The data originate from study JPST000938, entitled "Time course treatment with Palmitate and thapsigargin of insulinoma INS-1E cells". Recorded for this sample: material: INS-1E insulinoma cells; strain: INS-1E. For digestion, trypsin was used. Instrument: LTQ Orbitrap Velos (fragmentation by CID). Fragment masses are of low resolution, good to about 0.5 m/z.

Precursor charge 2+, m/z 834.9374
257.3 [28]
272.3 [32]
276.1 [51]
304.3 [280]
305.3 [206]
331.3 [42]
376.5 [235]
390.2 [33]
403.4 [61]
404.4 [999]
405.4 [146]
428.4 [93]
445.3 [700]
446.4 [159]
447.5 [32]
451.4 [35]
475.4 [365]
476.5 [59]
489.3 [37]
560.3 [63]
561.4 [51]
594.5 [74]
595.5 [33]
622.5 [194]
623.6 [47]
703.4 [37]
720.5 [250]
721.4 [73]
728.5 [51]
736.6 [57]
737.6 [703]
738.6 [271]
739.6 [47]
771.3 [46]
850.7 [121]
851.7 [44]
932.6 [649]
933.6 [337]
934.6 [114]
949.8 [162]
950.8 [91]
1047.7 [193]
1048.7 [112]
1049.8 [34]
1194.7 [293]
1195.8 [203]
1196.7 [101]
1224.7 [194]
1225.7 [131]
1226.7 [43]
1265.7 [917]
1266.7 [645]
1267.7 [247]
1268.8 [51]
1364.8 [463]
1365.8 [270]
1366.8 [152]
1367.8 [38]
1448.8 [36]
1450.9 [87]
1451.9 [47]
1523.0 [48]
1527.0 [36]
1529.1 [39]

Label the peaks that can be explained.
331.3 → y3 +VGR
445.3 → y4 +N
560.3 → y5 +D
720.5 → y6 +C(cam)
932.6 → y8 +IV
1047.7 → y9 +D
1194.7 → y10 +F
1265.7 → y11 +A
404.4 → b1 +(itraq8)-V
475.4 → b2 +A
622.5 → b3 +F
737.6 → b4 +D
850.7 → b5 +I
949.8 → b6 +V
1224.7 → b8 +C(cam)D
428.4 → y4-NH3
703.4 → y6-NH3
376.5 → a1
594.5 → a3
405.4 → b1 isotope
446.4 → y4 isotope
476.5 → b2 isotope
623.6 → b3 isotope
721.4 → y6 isotope
738.6 → b4 isotope
851.7 → b5 isotope
933.6 → y8 isotope
950.8 → b6 isotope
1048.7 → y9 isotope
1195.8 → y10 isotope
1225.7 → b8 isotope
1266.7 → y11 isotope

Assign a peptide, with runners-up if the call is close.
(itraq8)-VAFDIVC(cam)DNVGR
Confidence in the match: very strong

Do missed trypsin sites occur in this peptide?
No, none.